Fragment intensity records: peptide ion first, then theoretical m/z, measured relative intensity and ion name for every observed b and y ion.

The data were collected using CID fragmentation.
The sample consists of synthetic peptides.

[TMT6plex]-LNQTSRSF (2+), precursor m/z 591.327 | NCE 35
248.629; 5 <y_4++> | 253.118; 11 <y_2> |
343.254; 24 <b_1> | 363.182; 1 <y_6++> |
409.219; 6 <y_3> | 420.204; 2 <y_7++> |
457.297; 21 <b_2> | 465.272; 73 <b_6++> |
496.251; 13 <y_4> | 508.788; 100 <b_7++> |
585.356; 17 <b_3> | 597.299; 5 <y_5> |
686.403; 26 <b_4> | 725.358; 8 <y_6> |
773.435; 16 <b_5> | 839.401; 36 <y_7> |
929.537; 2 <b_6> | 1016.569; 2 <b_7>

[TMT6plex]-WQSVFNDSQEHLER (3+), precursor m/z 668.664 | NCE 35
277.656; 11 <y_4++> | 304.162; 17 <y_2> |
342.177; 5 <y_5++> | 406.206; 3 <y_6++> |
416.250; 8 <b_1> | 417.246; 32 <y_3> |
449.723; 30 <y_7++> | 507.236; 12 <y_8++> |
544.308; 21 <b_2> | 554.305; 55 <y_4> |
564.257; 18 <y_9++> | 631.340; 50 <b_3> |
637.792; 29 <y_10++> | 683.347; 48 <y_5> |
687.326; 3 <y_11++> | 730.409; 100 <b_4> |
794.373; 53 <b_11++> | 811.406; 29 <y_6> |
850.915; 17 <b_12++> | 877.477; 42 <b_5> |
898.438; 29 <y_7> | 915.436; 48 <b_13++> |
991.520; 11 <b_6> | 1013.465; 21 <y_8> |
1106.547; 35 <b_7> | 1127.508; 18 <y_9> |
1193.579; 5 <b_8> | 1274.576; 11 <y_10> |
1321.637; 3 <b_9> | 1450.680; 8 <b_10>

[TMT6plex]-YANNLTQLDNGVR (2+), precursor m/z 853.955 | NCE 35
393.234; 19 <b_1> | 445.252; 90 <y_4> |
464.271; 14 <b_2> | 560.279; 10 <y_5> |
578.314; 10 <b_3> | 622.323; 5 <y_11++> |
673.363; 24 <y_6> | 692.357; 19 <b_4> |
801.421; 10 <y_7> | 805.441; 19 <b_5> |
902.469; 19 <y_8> | 906.488; 14 <b_6> |
1015.553; 10 <y_9> | 1034.547; 19 <b_7> |
1129.596; 14 <y_10> | 1147.631; 14 <b_8> |
1243.639; 14 <y_11> | 1262.658; 100 <b_9> |
1314.676; 29 <y_12> | 1376.701; 5 <b_10> |
1433.722; 5 <b_11> | 1532.791; 14 <b_12>

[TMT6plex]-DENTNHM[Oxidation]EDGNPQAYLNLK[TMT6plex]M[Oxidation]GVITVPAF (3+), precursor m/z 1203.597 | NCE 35
474.240; 1 <b_2> | 666.272; 4 <b_9++> |
751.804; 4 <b_11++> | 864.360; 3 <b_13++> |
899.879; 6 <b_14++> | 940.432; 3 <b_6> |
941.539; 1 <y_15++> | 950.502; 3 <y_9> |
981.410; 7 <b_15++> | 1005.568; 3 <y_16++> |
1037.952; 14 <b_16++> | 1054.095; 100 <y_17++> |
1087.468; 8 <b_7> | 1094.974; 6 <b_17++> |
1139.627; 10 <y_19++> | 1151.516; 7 <b_18++> |
1307.760; 3 <y_10> | 1330.145; 6 <b_19++> |
1331.537; 10 <b_9> | 1335.179; 1 <y_22++> |
1403.709; 7 <y_23++> | 1432.173; 1 <b_21++> |
1481.707; 18 <b_22++> | 1502.602; 10 <b_11> |
1534.886; 4 <y_12> | 1538.249; 8 <b_23++> |
1568.276; 3 <y_26++> | 1588.773; 6 <b_24++> |
1638.307; 68 <b_25++> | 1647.970; 3 <y_13>

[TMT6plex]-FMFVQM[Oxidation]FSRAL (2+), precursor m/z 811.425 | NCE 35
655.348; 25 <b_3> | 710.359; 75 <b_9++> |
745.878; 100 <b_10++> | 754.416; 100 <b_4>

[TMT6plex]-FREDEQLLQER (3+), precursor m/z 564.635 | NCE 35
175.119; 6 <y_1> | 267.173; 3 <b_2++> |
304.162; 2 <y_2> | 331.695; 4 <b_3++> |
377.239; 1 <b_1> | 389.208; 100 <b_4++> |
432.220; 10 <y_3> | 453.730; 17 <b_5++> |
517.759; 21 <b_6++> | 545.304; 15 <y_4> |
574.301; 11 <b_7++> | 630.843; 13 <b_8++> |
658.388; 12 <y_5> | 694.872; 15 <b_9++> |
759.393; 59 <b_10++> | 777.409; 2 <b_4> |
786.447; 10 <y_6> | 915.489; 27 <y_7> |
1030.516; 1 <y_8> | 1147.594; 1 <b_7> |
1260.679; 1 <b_8>

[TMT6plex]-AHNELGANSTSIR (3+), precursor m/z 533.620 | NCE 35
175.119; 6 <y_1> | 219.637; 1 <b_2++> |
276.658; 23 <b_3++> | 288.203; 1 <y_2> |
301.207; 5 <b_1> | 339.182; 7 <y_6++> |
341.180; 100 <b_4++> | 375.235; 14 <y_3> |
397.722; 90 <b_5++> | 403.212; 42 <y_8++> |
426.232; 62 <b_6++> | 438.266; 29 <b_2> |
459.754; 12 <y_9++> | 461.751; 34 <b_7++> |
476.283; 14 <y_4> | 518.772; 53 <b_8++> |
524.275; 27 <y_10++> | 552.309; 3 <b_3> |
562.288; 12 <b_9++> | 563.315; 19 <y_5> |
581.297; 9 <y_11++> | 612.812; 3 <b_10++> |
649.826; 3 <y_12++> | 656.328; 3 <b_11++> |
677.358; 31 <y_6> | 681.352; 10 <b_4> |
712.870; 3 <b_12++> | 748.395; 14 <y_7> |
794.436; 2 <b_5> | 805.416; 66 <y_8> |
851.457; 1 <b_6> | 918.500; 21 <y_9> |
922.494; 1 <b_7> | 1047.543; 1 <y_10>